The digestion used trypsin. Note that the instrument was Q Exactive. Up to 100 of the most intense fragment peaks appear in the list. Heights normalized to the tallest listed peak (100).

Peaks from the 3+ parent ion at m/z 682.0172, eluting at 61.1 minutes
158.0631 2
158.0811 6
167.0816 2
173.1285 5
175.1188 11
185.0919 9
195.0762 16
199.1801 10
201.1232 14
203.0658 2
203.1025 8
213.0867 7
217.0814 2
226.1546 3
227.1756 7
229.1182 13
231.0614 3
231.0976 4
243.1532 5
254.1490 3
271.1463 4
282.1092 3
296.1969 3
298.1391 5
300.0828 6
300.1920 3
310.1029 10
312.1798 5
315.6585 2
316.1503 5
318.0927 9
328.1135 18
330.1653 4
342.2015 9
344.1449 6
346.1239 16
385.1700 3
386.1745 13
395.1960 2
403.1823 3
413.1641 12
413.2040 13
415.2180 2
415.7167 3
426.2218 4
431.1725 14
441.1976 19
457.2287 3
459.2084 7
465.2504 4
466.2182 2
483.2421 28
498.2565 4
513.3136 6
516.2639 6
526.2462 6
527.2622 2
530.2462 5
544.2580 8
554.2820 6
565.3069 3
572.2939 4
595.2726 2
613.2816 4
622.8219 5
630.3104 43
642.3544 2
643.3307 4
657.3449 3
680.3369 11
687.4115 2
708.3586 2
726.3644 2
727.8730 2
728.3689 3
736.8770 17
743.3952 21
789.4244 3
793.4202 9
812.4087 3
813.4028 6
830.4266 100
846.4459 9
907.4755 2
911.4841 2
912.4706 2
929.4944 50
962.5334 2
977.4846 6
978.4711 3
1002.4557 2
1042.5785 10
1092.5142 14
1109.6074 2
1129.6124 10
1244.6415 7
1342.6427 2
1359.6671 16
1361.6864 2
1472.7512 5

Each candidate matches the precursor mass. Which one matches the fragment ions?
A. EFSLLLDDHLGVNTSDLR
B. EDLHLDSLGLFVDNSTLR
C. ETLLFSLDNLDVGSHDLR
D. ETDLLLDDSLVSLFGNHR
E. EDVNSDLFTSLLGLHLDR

Best fit: D

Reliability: 99%
Fragment annotation: y7 (830.4266), y8 (929.4944), y5 (630.3104), y4 (483.2421), y6 (743.3952), b4-H2O (441.1976), b3-H2O (328.1135), y13²⁺ (736.8770), y12 (1359.6671), b3 (346.1239), int. SL (201.1232), int. DL (229.1182), y1 (175.1188), y12²⁺ (680.3369), y10 (1129.6124), y9 (1042.5785), int. LL-CO (199.1801), int. DDS (318.0927), y14²⁺ (793.4202), int. DLL (342.2015), a2 (203.1025), b2-H2O (213.0867), int. LL (227.1756), y11 (1244.6415), b4 (459.2084), y7-NH3 (813.4028), int. LDD (344.1449), int. DDS-H2O (300.0828), b5-H2O (554.2820), y13 (1472.7512), int. SL-CO (173.1285), y11²⁺ (622.8219), y2 (312.1798), int. DSL-H2O (298.1391), int. DSL (316.1503), y5-NH3 (613.2816), b2 (231.0976), int. TDL (330.1653), b5 (572.2939), y3 (426.2218), y8²⁺ (465.2504), y10²⁺ (565.3069), y7-H2O (812.4087), int. DD (231.0614), int. LLDD (457.2287), int. SLV (300.1920), y13-NH3²⁺ (728.3689), y7²⁺ (415.7167), y6-NH3 (726.3644), y8-H2O (911.4841), b9 (1002.4557), int. DSLV (415.2180), y5²⁺ (315.6585), y8-NH3 (912.4706), int. TD (217.0814), y4-NH3 (466.2182), y12-NH3 (1342.6427), y16²⁺ (907.4755), int. DS (203.0658), y13-H2O²⁺ (727.8730)